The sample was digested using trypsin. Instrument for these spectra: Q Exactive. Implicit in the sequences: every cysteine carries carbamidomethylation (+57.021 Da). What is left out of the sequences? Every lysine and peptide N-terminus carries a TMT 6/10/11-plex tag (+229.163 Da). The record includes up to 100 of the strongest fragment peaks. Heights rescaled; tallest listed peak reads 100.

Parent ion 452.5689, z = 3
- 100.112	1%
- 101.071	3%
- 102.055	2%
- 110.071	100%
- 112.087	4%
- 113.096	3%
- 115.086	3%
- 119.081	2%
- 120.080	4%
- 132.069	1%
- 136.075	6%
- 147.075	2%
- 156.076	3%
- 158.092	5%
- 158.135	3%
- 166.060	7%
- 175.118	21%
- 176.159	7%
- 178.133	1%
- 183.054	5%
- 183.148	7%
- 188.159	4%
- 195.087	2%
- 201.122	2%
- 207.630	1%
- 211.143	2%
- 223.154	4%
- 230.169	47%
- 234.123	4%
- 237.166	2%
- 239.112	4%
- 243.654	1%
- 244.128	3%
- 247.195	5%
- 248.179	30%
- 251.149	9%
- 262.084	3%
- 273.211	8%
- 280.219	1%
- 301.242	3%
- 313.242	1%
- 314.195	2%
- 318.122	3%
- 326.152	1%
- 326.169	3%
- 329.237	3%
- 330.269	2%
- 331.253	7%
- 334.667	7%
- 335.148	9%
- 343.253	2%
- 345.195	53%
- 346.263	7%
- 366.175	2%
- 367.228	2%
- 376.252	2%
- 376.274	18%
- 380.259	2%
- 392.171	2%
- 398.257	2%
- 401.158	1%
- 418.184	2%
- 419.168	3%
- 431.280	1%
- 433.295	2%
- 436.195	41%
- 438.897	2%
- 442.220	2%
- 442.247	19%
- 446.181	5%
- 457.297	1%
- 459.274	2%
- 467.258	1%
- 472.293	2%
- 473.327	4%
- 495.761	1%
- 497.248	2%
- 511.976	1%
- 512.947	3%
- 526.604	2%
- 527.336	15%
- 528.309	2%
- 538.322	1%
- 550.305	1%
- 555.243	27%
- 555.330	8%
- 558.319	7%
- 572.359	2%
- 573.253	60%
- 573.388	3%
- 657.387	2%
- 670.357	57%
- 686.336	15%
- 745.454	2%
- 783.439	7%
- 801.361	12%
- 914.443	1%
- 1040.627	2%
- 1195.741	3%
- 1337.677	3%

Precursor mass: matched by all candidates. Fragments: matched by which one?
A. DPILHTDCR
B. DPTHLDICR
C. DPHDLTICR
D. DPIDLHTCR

D.

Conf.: very strong
Peaks accounted for: 175.118 = y1, 335.148 = y2, 436.195 = y3, 573.253 = y4, 686.336 = y5, 801.361 = y6, 914.443 = y7, 345.195 = b1, 442.247 = b2, 555.330 = b3, 670.357 = b4, 783.439 = b5, 158.092 = y1-NH3, 318.122 = y2-NH3, 418.184 = y3-H2O, 419.168 = y3-NH3, 555.243 = y4-H2O, 334.667 = y5-H2O++, 497.248 = y8-H2O++, 527.336 = a3, 183.148 = PI-CO internal, 211.143 = PI internal, 223.154 = LH-CO internal, 239.112 = HT internal, 251.149 = LH internal, 262.084 = TC internal, 326.169 = PID internal, 366.175 = DLH internal, 110.071 = imm. H, 112.087 = imm. R-NH3, 230.169 = whole tag